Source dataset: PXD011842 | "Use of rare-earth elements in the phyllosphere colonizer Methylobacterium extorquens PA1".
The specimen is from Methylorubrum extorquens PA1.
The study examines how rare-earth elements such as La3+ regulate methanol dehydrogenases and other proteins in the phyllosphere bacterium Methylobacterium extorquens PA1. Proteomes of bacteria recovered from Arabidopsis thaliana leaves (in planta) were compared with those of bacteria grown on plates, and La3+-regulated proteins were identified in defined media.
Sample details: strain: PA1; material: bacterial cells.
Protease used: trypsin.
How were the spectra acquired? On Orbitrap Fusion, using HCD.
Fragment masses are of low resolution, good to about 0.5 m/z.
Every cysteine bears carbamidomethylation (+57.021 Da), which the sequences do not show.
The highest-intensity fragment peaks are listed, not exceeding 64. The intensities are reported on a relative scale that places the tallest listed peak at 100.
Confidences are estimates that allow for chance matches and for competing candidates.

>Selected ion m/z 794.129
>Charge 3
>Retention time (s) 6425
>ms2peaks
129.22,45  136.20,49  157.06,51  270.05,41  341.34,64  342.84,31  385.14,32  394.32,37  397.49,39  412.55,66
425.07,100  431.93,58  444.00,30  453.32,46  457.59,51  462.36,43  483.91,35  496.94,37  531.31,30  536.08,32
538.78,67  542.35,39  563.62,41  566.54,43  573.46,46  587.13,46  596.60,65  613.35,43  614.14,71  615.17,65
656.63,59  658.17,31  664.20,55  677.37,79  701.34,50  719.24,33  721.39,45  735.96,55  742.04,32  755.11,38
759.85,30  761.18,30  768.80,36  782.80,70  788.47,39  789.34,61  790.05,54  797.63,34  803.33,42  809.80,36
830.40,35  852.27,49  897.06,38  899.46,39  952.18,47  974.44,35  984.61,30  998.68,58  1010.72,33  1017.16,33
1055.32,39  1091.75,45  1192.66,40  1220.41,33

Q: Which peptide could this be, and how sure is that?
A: [Carbamyl]-LIALGIKPLIITNDVVTTEDAK, probability 90%

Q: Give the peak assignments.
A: 129.22 = a1 or y1-H2O; 157.06 = b1; 270.05 = b2; 444.00 = y4-H2O; 462.36 = y4; 664.20 = y6; 759.85 = b14++; 788.47 = p-H2O+++; 809.80 = b15++; 1192.66 = y11

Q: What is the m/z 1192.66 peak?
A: m/z 1192.66 represents y11, namely the last 11 residues (TNDVVTTEDAK), charge 1+.